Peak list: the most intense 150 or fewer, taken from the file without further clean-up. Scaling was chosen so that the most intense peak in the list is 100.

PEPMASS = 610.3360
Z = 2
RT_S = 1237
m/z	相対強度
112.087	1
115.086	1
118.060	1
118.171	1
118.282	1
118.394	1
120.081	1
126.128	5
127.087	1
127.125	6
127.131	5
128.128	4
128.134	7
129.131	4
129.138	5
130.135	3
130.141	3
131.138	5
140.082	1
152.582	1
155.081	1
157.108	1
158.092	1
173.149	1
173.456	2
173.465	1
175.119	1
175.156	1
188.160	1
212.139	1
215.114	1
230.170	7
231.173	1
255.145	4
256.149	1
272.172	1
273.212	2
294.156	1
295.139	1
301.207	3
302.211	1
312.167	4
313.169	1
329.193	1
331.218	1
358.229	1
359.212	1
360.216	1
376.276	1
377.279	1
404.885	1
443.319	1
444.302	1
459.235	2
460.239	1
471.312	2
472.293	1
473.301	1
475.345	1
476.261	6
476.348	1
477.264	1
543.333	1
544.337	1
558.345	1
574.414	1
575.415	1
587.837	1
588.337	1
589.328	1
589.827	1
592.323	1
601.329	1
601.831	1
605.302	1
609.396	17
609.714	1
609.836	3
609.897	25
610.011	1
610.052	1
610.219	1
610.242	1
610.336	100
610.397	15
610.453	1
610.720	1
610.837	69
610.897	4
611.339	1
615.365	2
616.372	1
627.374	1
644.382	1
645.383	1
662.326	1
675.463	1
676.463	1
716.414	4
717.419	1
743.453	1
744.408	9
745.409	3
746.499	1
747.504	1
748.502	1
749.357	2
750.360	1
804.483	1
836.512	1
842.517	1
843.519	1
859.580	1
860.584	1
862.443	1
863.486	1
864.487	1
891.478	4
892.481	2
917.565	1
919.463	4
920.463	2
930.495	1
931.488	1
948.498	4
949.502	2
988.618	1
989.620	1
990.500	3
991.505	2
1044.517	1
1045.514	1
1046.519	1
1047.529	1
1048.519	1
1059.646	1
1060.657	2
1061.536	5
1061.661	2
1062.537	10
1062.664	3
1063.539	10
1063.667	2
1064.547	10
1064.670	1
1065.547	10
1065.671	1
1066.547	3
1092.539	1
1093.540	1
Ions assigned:
mz,ion
175.119,y1
272.172,y2
329.193,y3
476.261,y4
605.302,y5
662.326,y6
749.357,y7
862.443,y8
919.463,y9
301.207,b1
358.229,b2
471.312,b3
558.345,b4
615.365,b5
744.408,b6
891.478,b7
948.498,b8
157.108,y1-H2O
158.092,y1-NH3
255.145,y2-NH3
312.167,y3-NH3
459.235,y4-NH3
930.495,b8-H2O
273.212,a1
443.319,a3
716.414,a6
863.486,a7
601.329,p-H2O 2+
610.336,p 2+
127.087,int GP-CO
155.081,int GP
112.087,R-NH3 immonium
120.081,F immonium
230.170,whole tag
126.128,tag reporter
127.125,tag reporter
127.131,tag reporter
128.128,tag reporter
128.134,tag reporter
129.131,tag reporter
129.138,tag reporter
130.135,tag reporter
130.141,tag reporter
131.138,tag reporter
231.173,whole tag M+1
256.149,y2-NH3 M+1
302.211,b1 M+1
313.169,y3-NH3 M+1
460.239,y4-NH3 M+1
477.264,y4 M+1
601.831,p-H2O 2+ M+1
616.372,b5 M+1
717.419,a6 M+1
745.409,b6 M+1
750.360,y7 M+1
864.487,a7 M+1
892.481,b7 M+1
920.463,y9 M+1
949.502,b8 M+1
What it could be:
#1 (+229.16)-AGLSGEFGPR, probability 99%
Modified residues: a TMT 6/10/11-plex tag on the N-terminus | Molecular formula: C51[13C]4H87N14[15N]O16 | Mass error: +1.2 ppm | Bond coverage: 9 of 9 | Protein: Actin-related protein T2 (ACTRT2, Q8TDY3) | Position in protein: 23-32 | Taxon: Homo sapiens | Residues whose order the peaks leave open: none

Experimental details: Sampled organism(s): Homo sapiens. Conditions of this sample: material: sperm from semen; clinical group: normal. Digestion: trypsin. Measured on Orbitrap Fusion (HCD).